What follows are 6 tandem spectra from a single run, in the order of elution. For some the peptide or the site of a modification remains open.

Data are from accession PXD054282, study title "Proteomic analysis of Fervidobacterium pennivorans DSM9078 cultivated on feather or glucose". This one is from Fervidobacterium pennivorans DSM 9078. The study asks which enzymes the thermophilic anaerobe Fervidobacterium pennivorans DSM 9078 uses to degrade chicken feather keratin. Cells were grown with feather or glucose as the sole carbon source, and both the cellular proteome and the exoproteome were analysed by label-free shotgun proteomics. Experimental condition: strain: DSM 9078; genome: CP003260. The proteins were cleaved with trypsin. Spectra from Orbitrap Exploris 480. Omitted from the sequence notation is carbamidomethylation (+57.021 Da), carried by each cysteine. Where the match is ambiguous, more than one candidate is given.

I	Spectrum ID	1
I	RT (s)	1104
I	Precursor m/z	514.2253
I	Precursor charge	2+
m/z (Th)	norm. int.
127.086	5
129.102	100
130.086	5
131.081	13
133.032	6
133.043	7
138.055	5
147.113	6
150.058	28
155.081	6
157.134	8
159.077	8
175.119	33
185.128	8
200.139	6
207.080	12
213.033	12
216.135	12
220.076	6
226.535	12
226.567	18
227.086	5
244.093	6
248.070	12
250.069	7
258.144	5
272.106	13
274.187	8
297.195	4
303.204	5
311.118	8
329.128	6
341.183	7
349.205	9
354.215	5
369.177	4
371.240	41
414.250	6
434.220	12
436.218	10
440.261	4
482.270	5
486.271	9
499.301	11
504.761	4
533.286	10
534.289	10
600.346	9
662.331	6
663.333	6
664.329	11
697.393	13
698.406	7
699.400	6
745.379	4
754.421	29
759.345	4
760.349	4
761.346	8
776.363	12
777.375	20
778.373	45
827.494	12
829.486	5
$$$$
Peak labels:
mz,ion
150.058,y1
207.080,y2
216.135,b2
297.195,b3-18
Peptide: SKVEEM[Oxidation]TGM
Estimated confidence: 0.40
Alternatives: n/a

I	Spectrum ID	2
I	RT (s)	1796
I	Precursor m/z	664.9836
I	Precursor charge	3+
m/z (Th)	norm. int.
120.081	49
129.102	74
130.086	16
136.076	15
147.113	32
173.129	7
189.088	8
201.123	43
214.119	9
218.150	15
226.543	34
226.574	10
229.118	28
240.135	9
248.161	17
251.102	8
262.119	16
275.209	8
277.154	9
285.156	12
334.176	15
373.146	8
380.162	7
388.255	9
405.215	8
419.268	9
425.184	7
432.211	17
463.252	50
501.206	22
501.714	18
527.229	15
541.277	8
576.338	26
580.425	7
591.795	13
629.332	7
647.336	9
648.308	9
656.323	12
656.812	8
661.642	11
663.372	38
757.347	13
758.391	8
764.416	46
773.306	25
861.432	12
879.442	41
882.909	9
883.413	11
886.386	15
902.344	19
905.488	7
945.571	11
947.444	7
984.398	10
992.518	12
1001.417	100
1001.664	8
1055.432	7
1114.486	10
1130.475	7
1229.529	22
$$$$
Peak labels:
mz,ion
129.102,y1-18
130.086,y1-17
147.113,y1
189.088,TS internal
201.123,a2
229.118,b2
248.161,y2
463.252,y4
501.206,b8(2+)
576.338,y5
663.372,y6
757.347,b6
764.416,y7
861.432,y8-18
879.442,y8
882.909,y15(2+)
883.413,y15(2+) M+1
886.386,b7
947.444,y16(2+)
984.398,b8-17
992.518,y9
1001.417,b8
1229.529,b10
Peptide: VEERENEDLDTSISQTK
Estimated confidence: 0.99
Alternatives: n/a
Mods: none
Error: +0.3 ppm
Backbone bonds with an ion: 12 of 16

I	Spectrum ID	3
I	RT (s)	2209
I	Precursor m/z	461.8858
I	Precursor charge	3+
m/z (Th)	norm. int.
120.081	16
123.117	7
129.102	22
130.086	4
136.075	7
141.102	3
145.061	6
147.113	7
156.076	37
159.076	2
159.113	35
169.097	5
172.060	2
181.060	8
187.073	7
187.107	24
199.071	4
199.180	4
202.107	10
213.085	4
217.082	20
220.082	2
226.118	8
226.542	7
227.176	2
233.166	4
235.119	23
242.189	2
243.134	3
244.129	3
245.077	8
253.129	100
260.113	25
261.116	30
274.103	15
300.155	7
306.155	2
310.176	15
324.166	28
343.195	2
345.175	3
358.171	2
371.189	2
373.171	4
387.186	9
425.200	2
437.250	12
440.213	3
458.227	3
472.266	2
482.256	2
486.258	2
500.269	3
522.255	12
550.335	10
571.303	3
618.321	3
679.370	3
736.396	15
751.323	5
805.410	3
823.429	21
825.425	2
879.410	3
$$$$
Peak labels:
mz,ion
120.081,immonium F
129.102,y1-18
130.086,y1-17
136.075,immonium Y
147.113,y1
217.082,a2
245.077,b2
310.176,y2
425.200,y3
440.213,y7(2+)
522.255,y4
751.323,y6
Peptide: DEFLKNDPDYK
Estimated confidence: 0.98
Alternatives: n/a
Mods: none
Error: +0.1 ppm
Backbone bonds with an ion: 7 of 10

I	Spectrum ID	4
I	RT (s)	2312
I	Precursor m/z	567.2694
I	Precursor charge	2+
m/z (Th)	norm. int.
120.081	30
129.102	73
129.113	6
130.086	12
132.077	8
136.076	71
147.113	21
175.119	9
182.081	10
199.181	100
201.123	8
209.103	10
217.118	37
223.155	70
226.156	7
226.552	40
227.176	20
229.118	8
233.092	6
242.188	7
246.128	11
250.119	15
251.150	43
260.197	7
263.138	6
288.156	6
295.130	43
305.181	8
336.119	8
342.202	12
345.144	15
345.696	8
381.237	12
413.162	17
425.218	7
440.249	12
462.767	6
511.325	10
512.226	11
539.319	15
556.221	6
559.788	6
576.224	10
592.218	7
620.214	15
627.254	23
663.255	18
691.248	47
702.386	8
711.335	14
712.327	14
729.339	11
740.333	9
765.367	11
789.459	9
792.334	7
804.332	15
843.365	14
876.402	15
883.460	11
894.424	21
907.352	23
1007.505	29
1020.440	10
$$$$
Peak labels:
mz,ion
136.076,immonium Y
199.181,a2
217.118,y2
227.176,b2
288.156,y3
336.119,DYG internal
342.202,b3
413.162,GM[Oxidation]HA internal
425.218,y4
792.334,y7
843.365,y8-64
907.352,y8
1020.440,y9
Peptide: ILDYGM[Oxidation]HAPT
Estimated confidence: 0.65
Alternatives: n/a

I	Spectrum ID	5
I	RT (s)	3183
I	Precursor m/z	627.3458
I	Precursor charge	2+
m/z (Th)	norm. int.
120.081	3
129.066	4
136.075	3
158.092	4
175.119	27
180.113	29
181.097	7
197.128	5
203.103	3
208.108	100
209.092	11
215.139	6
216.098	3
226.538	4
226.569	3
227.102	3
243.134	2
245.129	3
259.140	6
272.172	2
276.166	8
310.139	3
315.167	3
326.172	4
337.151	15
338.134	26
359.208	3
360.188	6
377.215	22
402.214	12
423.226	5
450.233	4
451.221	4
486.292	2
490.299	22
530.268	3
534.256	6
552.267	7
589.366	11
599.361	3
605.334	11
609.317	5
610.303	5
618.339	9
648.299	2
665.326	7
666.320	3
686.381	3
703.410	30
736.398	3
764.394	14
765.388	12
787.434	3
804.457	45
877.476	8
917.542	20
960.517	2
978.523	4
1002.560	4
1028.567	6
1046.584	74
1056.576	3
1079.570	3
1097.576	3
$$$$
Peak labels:
mz,ion
158.092,y1-17
175.119,y1
197.128,LT-18 internal
203.103,TT internal
208.108,b2-18
209.092,b2-17
215.139,LT internal
216.098,TN internal
259.140,y2-17
276.166,y2
315.167,TNV internal
326.172,E[Dehydrated]LT internal
337.151,b3
360.188,y3-17
377.215,y3
423.226,PE[Dehydrated]LT internal
450.233,b4
490.299,y4
534.256,b5-17
589.366,y5
618.339,precursor-18(2+)
648.299,b6-17
665.326,b6
686.381,y6-17
703.410,y6
736.398,a7
764.394,b7
787.434,y7-17
804.457,y7
877.476,b8
917.542,y8
960.517,b9-18
978.523,b9
1028.567,y9
1079.570,b10
Peptide: QPE[Dehydrated]LTNVITTR
Estimated confidence: 0.75
Alternatives: n/a

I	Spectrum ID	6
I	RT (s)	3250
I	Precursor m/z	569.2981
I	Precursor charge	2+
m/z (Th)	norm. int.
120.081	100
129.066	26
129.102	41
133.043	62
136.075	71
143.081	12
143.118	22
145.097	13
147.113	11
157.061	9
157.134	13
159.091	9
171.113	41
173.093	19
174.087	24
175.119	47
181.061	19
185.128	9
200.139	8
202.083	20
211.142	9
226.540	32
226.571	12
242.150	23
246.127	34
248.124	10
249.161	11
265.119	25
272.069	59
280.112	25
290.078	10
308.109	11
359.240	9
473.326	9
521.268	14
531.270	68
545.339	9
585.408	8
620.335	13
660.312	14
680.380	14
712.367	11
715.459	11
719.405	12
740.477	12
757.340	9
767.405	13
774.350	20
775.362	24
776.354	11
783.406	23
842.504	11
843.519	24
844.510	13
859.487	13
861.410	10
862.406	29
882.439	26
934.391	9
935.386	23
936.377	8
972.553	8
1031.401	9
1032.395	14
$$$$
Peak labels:
mz,ion
120.081,immonium F
143.081,b2
175.119,y1
521.268,y5
620.335,y6
767.405,y7
882.439,y8
Peptide: AAIDFVTSTGR
Estimated confidence: 0.90
Alternatives: n/a
Mods: none
Error: -0.8 ppm
Backbone bonds with an ion: 6 of 10